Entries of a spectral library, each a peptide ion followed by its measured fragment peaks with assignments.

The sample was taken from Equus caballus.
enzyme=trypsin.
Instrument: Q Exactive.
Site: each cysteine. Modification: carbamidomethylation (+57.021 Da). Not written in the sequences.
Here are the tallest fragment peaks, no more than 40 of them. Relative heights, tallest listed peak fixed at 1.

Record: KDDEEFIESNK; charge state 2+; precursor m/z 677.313
101.108 = 0.08 a1
102.055 = 0.06 immonium E
120.081 = 0.07 immonium F
129.102 = 1.00 y1-H2O
130.086 = 0.13 y1-NH3
136.076 = 0.10
147.113 = 0.22 y1
198.123 = 0.05
199.108 = 0.04
209.092 = 0.12
217.082 = 0.07 ES internal
226.118 = 0.25 b2-H2O
227.102 = 0.07 b2-NH3
233.164 = 0.04
243.133 = 0.04 IE internal
244.129 = 0.14 b2
245.077 = 0.05 DE internal
261.156 = 0.14 y2
313.150 = 0.06
331.161 = 0.05 a3
341.146 = 0.03 b3-H2O
348.187 = 0.23 y3
359.155 = 0.05 b3
360.103 = 0.05 DDE internal
374.119 = 0.07 DEE internal
424.181 = 0.05
459.219 = 0.08 y4-H2O
470.186 = 0.04 b4-H2O
477.230 = 0.15 y4
489.146 = 0.06 DDEE internal
521.187 = 0.05 DEEF internal
590.313 = 0.07 y5
599.229 = 0.05 b5-H2O
617.242 = 0.06 b5
636.212 = 0.05
737.382 = 0.07 y6
764.309 = 0.12 b6
877.391 = 0.06 b7
1225.516 = 0.07 y10
Probability: 99%

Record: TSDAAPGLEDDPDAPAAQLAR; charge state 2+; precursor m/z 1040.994
138.055 = 0.08
155.081 = 0.22 PG internal
171.076 = 0.05 b2-H2O
173.092 = 0.05
175.119 = 0.10 y1
187.071 = 0.05 DA internal
189.087 = 0.06 b2
204.087 = 0.07
226.118 = 0.04 APG internal
240.170 = 0.04
246.156 = 0.04 y2
258.108 = 0.04 DAA internal
268.165 = 0.13 PGL internal
274.104 = 0.08 SDA internal
286.103 = 0.12 b3-H2O
304.114 = 0.23 b3
330.130 = 0.08
357.140 = 0.07 b4-H2O
359.240 = 0.05 y3
369.214 = 0.04
375.151 = 0.13 b4
397.208 = 0.17 PGLE internal
401.166 = 0.06
410.166 = 0.05
428.178 = 0.09 b5-H2O
446.188 = 0.07 b5
487.298 = 0.05 y4
512.235 = 0.17 PGLED internal
609.250 = 0.05
627.262 = 0.32 PGLEDD internal
726.425 = 0.33 y7
797.462 = 0.49 y8
818.402 = 0.24 y16²⁺
912.487 = 0.04 y9
1009.541 = 1.00 y10
1124.570 = 0.18 y11
1239.595 = 0.16 y12
1368.639 = 0.13 y13
1538.736 = 0.08 y15
1635.797 = 0.41 y16
Probability: 99%

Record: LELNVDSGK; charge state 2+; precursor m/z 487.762
102.055 = 0.22 immonium E
129.102 = 0.43 y1-H2O
130.086 = 0.17 y1-NH3
132.077 = 0.07
141.102 = 0.14
147.113 = 0.33 y1
155.118 = 0.22
175.119 = 0.15
183.113 = 0.23
186.124 = 0.14 y2-H2O
197.128 = 0.12
200.139 = 0.73 LN-CO internal
203.139 = 0.07
204.134 = 0.18 y2
214.118 = 0.09 NV internal
215.139 = 1.00 a2
225.123 = 0.12 b2-H2O
228.134 = 0.29 LN internal
243.134 = 0.71 b2
244.165 = 0.28
246.181 = 0.09
291.166 = 0.54 y3
296.197 = 0.09
324.191 = 0.07
333.213 = 0.08
339.166 = 0.09
343.161 = 0.07
360.188 = 0.07
388.182 = 0.09 y4-H2O
404.196 = 0.06
406.193 = 0.40 y4
505.261 = 0.25 y5
518.239 = 0.10
602.277 = 0.09 y6-NH3
619.304 = 0.27 y6
633.265 = 0.10
732.388 = 0.44 y7
746.350 = 0.19
843.420 = 0.07 y8-H2O
861.430 = 0.15 y8
Probability: 99%

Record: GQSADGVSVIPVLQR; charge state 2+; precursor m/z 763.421
101.071 = 0.16 immonium Q
102.055 = 0.09
105.066 = 0.20
110.072 = 0.31
120.081 = 0.71
129.102 = 0.63
136.076 = 0.54
147.113 = 0.14
159.091 = 0.20
169.061 = 0.25 b2-NH3
175.119 = 0.40 y1
186.087 = 0.45 b2
201.123 = 0.18
213.087 = 0.15
216.098 = 0.23 QS internal
230.113 = 0.59
255.109 = 0.17 b3-H2O
273.119 = 0.19 b3
595.355 = 0.16 y5-NH3
612.382 = 0.86 y5
725.464 = 0.25 y6
824.531 = 0.26 y7
911.566 = 1.00 y8
1049.439 = 0.21
1067.655 = 0.28 y10
1097.544 = 0.14
1182.675 = 0.18 y11
Probability: 99%

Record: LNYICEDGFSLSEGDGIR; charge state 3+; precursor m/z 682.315
102.055 = 0.15 immonium E
110.071 = 0.05
120.081 = 1.00 immonium F
129.102 = 0.48
133.043 = 0.11 immonium C(cam)
136.076 = 0.42 immonium Y
143.118 = 0.16 GI-CO internal
147.113 = 0.09
159.092 = 0.11
169.133 = 0.11
171.113 = 0.09 GI internal
173.128 = 0.22 SL-CO internal
175.119 = 0.31 y1
183.112 = 0.06 SL-H2O internal
197.129 = 0.10
200.139 = 0.10 a2
201.123 = 0.10 SL internal
203.139 = 0.10
211.144 = 0.11
217.082 = 0.10 SE internal
228.134 = 0.41 b2
235.119 = 0.09
298.154 = 0.10
300.191 = 0.09
345.224 = 0.52 y3
346.176 = 0.15
384.192 = 0.17
391.197 = 0.30 b3
517.272 = 0.39 y5
646.315 = 0.26 y6
697.398 = 0.22
733.347 = 0.58 y7
846.429 = 0.14 y8
923.444 = 0.13
933.461 = 0.14 y9
939.415 = 0.14
1051.505 = 0.31
1237.583 = 0.20
Probability: 99%